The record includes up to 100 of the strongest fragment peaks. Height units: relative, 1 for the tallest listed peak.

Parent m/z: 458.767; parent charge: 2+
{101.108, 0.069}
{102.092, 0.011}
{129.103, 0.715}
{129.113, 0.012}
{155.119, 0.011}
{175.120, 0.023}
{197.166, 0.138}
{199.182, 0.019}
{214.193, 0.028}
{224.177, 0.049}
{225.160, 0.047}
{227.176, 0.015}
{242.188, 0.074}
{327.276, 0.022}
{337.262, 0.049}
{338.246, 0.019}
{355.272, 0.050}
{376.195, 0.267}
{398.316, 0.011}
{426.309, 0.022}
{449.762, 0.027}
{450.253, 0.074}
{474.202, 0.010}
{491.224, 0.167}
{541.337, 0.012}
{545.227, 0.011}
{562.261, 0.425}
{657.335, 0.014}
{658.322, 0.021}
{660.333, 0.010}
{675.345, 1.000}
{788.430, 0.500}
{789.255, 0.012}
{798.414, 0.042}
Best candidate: KLLADGSGR
Estimated confidence: 99%
Also possible: -
Mods: none
Theoretical neutral mass: 915.5138 Da
Bond coverage: 6 of 8
From protein: Activator of (R)-2-hydroxyglutaryl-CoA dehydratase (DEACI_0126, A0A8S0X2U2)
Organism: Acididesulfobacillus acetoxydans
Stretches of unproven order: G6-G8
Assigned peaks: 101.108 [a1], 129.113 [imm R], 175.120 [y1], 199.182 [internal-LL-28], 214.193 [a2], 224.177 [b2-18], 225.160 [b2-17], 227.176 [internal-LL], 242.188 [b2], 327.276 [a3], 337.262 [b3-18], 338.246 [b3-17], 355.272 [b3], 376.195 [y4], 398.316 [a4], 426.309 [b4], 449.762 [precursor-18^2+], 450.253 [precursor-17^2+], 491.224 [y5], 541.337 [b5], 562.261 [y6], 657.335 [y7-18], 658.322 [y7-17], 675.345 [y7], 788.430 [y8]

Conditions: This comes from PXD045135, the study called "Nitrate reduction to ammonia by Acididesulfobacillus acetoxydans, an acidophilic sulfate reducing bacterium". Sample source (organism): Acididesulfobacillus acetoxydans. Sample details: strain: DSM 29876; material: cells; medium: anoxic basal medium with glycerol and yeast extract; time: mid-exponential phase; treatment: nitrate as electron acceptor (20 mM nitrate). Protease for the digest: trypsin. How were the spectra acquired? On Orbitrap Exploris 480, using HCD.